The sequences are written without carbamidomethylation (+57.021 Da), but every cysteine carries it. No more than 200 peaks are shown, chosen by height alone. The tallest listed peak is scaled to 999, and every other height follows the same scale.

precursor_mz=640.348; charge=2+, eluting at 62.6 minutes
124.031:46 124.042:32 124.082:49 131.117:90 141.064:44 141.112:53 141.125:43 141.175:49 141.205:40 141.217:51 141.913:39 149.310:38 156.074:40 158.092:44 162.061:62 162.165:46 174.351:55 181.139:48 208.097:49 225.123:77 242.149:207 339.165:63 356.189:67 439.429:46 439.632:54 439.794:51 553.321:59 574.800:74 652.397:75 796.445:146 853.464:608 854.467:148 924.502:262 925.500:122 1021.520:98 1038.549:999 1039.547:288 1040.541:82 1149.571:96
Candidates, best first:
1. IQNAGGSVMIQR[Label:13C(6)], very high
Elemental formula: C46[13C]6H92N18O17S | Calculated monoisotopic mass: 1278.6810 Da | Explained intensity: 76% | Bonds covered: 7 of 11 | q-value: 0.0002 | Measured neutral mass: 1278.681 Da
Labelled peaks: 181.14: y1, 553.32: y4, 652.40: y5, 796.45: y7, 853.46: y8, 924.50: y9, 1038.55: y10, 242.15: b2, 356.19: b3, 1021.52: y10-NH3, 1149.57: y11-NH3, 574.80: y11-H2O^2+, 225.12: b2-NH3, 339.17: b3-NH3, 854.47: y8 isotope, 925.50: y9 isotope, 1039.55: y10 isotope

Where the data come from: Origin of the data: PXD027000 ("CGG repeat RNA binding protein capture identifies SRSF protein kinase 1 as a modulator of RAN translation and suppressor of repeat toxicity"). Taxon: Homo sapiens. Experimental condition: strain: HEK293T; material: cells; extract: FLAG pull-down of PP7-tagged RNA. Proteins were cut into peptides with trypsin. Instrument: Orbitrap Fusion; fragmentation: HCD.